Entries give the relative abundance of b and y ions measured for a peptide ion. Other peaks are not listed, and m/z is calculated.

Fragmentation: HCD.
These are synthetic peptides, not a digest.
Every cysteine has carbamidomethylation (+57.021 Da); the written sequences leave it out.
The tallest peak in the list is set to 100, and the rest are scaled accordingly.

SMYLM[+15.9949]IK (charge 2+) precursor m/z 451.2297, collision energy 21
147.113  1 "y1"
219.080  28 "b2"
260.197  2 "y2"
342.193  7 "y5++"
382.143  4 "b3"
407.232  5 "y3"
407.714  5 "y6++"
495.227  1 "b4"
520.316  18 "y4"
642.263  1 "b5"
683.380  100 "y5"
755.347  1 "b6"
814.420  2 "y6"

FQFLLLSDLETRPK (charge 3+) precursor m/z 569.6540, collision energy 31
147.113  15 "y1"
244.166  22 "y2"
276.134  81 "b2"
372.224  9 "y6++"
400.267  8 "y3"
423.203  16 "b3"
429.738  5 "y7++"
473.254  17 "y8++"
501.314  36 "y4"
529.796  23 "y9++"
586.338  43 "y10++"
630.357  36 "y5"
642.880  27 "y11++"
649.371  13 "b5"
716.414  100 "y12++"
743.441  18 "y6"
858.468  21 "y7"
945.500  58 "y8"
1058.584  20 "y9"
1171.668  17 "y10"

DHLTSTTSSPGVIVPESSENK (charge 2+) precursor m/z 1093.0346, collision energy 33
253.093  43 "b2"
366.177  29 "b3"
467.225  15 "b4"
554.257  7 "b5"
564.262  16 "y5"
790.358  100 "y7"
889.426  11 "y8"
930.416  10 "b9"
1002.510  10 "y9"
1084.491  10 "b11"
1183.559  7 "b12"
1255.653  17 "y12"
1296.643  13 "b13"